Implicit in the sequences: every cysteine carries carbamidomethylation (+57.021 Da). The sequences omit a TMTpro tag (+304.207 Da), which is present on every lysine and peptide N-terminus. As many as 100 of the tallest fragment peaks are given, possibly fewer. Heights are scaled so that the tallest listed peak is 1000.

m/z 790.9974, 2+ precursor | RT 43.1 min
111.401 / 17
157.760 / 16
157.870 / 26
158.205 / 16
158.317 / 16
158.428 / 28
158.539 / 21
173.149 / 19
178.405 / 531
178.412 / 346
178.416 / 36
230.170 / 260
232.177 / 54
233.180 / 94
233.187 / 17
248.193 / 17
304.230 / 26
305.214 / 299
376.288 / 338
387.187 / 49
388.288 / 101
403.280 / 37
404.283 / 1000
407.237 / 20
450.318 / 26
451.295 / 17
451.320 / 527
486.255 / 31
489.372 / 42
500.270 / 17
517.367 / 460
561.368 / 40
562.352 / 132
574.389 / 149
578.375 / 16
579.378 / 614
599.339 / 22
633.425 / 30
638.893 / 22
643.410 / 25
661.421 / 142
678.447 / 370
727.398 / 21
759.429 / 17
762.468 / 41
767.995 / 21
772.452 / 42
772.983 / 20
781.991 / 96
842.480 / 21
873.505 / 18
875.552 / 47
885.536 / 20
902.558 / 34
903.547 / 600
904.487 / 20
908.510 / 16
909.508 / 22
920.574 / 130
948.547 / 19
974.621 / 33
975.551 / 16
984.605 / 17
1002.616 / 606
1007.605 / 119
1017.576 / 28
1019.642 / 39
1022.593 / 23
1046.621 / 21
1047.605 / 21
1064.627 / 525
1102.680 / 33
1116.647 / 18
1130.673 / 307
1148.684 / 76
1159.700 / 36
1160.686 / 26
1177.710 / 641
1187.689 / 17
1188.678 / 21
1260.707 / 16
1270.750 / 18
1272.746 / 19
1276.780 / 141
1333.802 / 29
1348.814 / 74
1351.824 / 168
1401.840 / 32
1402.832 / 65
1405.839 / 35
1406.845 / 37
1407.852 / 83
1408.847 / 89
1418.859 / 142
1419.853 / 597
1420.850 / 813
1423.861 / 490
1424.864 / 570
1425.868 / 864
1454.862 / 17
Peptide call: VIGSELVQK (firm)
Molecular formula: C59[13C]14H127N13[15N]4O20 | Theoretical neutral mass: 1579.9794 Da | Explained intensity: 53% | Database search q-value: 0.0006 | From protein: 26S proteasome regulatory subunit 7 (PSMC2, P35998) | Precursor neutral mass: 1579.980 Da | Stretches of unproven order: E5-L6
What each peak is:
tag ion: 305.214
a1: 376.288
int(IGSE): 387.187
b1: 404.283
y1: 451.320
a2: 489.372
b2: 517.367
y2-H2O: 561.368
y2-NH3: 562.352
b3: 574.389
y2: 579.378
a4: 633.425
b4-H2O: 643.410
b4: 661.421
y3: 678.447
b5-H2O: 772.452
parent-H2O^2: 781.991
a6: 875.552
b6-H2O: 885.536
y5-H2O: 902.558
b6: 903.547
y5: 920.574
a7: 974.621
b7-H2O: 984.605
b7: 1002.616
y6: 1007.605
y7-H2O: 1046.621
y7-NH3: 1047.605
y7: 1064.627
a8: 1102.680
b8: 1130.673
y8-H2O: 1159.700
y8-NH3: 1160.686
y8: 1177.710

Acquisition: Taxon: Homo sapiens. Sample details: strain: HCT116; material: cell lysate; extract: soluble fraction after 48-58 °C heat gradient; multiplexed treatments: water control, O-acetyl-ADP-ribose, ADP-ribose, nicotinamide, NAD, AMP (1 mM each). The digesting enzyme was trypsin. Recorded with HCD fragmentation (instrument: Orbitrap Fusion Lumos).